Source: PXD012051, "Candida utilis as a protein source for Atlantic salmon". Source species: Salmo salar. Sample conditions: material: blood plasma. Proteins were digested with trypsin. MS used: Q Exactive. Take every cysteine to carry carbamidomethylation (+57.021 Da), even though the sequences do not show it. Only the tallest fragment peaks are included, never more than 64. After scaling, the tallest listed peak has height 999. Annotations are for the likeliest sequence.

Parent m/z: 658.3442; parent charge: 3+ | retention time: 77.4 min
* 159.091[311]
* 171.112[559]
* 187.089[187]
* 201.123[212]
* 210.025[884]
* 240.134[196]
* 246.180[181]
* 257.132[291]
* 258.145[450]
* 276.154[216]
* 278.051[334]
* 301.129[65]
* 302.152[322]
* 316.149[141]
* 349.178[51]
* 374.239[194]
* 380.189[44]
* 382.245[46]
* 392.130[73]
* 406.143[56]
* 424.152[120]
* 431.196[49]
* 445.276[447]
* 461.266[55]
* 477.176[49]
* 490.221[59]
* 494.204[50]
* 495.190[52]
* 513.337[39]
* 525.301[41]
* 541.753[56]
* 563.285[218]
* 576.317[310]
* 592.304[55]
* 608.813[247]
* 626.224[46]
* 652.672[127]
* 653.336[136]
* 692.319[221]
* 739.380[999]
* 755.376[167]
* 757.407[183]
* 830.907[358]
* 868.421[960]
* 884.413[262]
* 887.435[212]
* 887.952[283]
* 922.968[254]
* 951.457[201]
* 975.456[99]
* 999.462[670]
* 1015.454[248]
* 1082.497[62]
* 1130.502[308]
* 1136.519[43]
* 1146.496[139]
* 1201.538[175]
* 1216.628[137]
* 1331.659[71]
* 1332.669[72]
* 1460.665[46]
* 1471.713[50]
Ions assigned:
276.154  y2+ +EK
563.285  y5+ +GMV
692.319  y6+ +E
1216.628  y11+
608.813  y11++
1331.659  y12+ +D
830.907  y15++ +SLE
887.435  y16++ +L
922.968  y17++ +A
513.337  b5+
757.407  b7+ +ED
258.145  y2-H2O+
382.245  b4-H2O+
652.672  precursor-NH3+++
431.196  LEGM internal
1332.669  y12+ isotope
Sequence: KALSLEDGPKELEGMVEK
P(correct): 99%
Runners-up: none found
Formula: C85H145N21O30S | Calculated mass: 1972.0187 Da | Cleavages seen: 9 of 17 | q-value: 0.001 | Measured neutral mass: 1972.011 Da